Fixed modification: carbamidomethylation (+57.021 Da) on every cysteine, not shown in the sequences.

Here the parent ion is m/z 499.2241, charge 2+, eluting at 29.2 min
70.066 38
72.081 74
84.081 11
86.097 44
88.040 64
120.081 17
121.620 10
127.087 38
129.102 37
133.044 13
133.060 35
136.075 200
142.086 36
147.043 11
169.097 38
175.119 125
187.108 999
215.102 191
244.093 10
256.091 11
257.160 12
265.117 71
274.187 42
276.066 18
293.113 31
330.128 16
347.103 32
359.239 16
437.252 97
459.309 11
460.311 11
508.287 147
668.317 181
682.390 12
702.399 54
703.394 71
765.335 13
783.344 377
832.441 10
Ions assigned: imm V at 72.081 | a1 at 88.040 | imm C(cam) at 133.044 | imm Y at 136.075 | y1 at 175.119 | a2 at 187.108 | b2 at 215.102 | y2-NH3 at 257.160 | y2 at 274.187 | internal-DC at 276.066 | b3 at 330.128 | internal-DCA at 347.103 | y3 at 437.252 | y4 at 508.287 | y5 at 668.317 | y6-H2O at 765.335 | y6 at 783.344
ID: DVDCAYVR (very high)
PTMs: only the fixed ones; Molecular formula: C41H64N12O15S; Theoretical neutral mass: 996.4335 Da; Error: +0.2 ppm; Share of listed intensity explained: 81%; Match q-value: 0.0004

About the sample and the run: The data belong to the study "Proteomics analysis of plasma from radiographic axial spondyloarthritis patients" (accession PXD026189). The sample comes from Homo sapiens. Recorded for this sample: material: depleted plasma; time: baseline; treatment: none (pre-treatment); clinical group: axial spondyloarthritis, non-responder. Protease used: trypsin. Acquired on Q Exactive HF.